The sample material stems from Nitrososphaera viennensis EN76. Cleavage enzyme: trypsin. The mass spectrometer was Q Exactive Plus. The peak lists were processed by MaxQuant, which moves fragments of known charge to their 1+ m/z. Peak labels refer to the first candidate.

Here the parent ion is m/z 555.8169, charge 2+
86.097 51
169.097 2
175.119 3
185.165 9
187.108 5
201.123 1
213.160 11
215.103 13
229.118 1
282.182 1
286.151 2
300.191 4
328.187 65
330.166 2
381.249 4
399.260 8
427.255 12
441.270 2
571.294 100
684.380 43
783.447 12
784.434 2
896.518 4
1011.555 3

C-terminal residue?
Arginine, symbol R.

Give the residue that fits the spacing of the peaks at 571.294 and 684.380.
A residue mass of 113.084, that of leucine or isoleucine (L/I), matches the observed gap of 113.086.

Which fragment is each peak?
y1 +R = 175.119 | y5 = 571.294 | y5^2 = 286.151 | y6 +I = 684.380 | y7 +V = 783.447 | y9 +DL = 1011.555 | b2 +VD = 215.103 | b3 +L = 328.187 | b4 +V = 427.255 | a2 = 187.108 | a3 = 300.191 | a4 = 399.260 | int(PA) = 169.097 | int(LV-CO) = 185.165 | int(DL-CO) = 201.123 | int(LV) = 213.160 | int(DL) = 229.118 | int(IPA) = 282.182 | int(VIPA) = 381.249 | int(DLVI) = 441.270 | imm. L/I = 86.097

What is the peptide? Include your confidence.
VDLVIPANNR
Confidence: very strong

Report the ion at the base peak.
The m/z 571.294 peak is y5, meaning the last 5 residues (PANNR), charge 1+.

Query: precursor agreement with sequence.
Theory gives m/z 555.8169; the error is then -0.1 ppm.

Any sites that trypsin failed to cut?
It has none.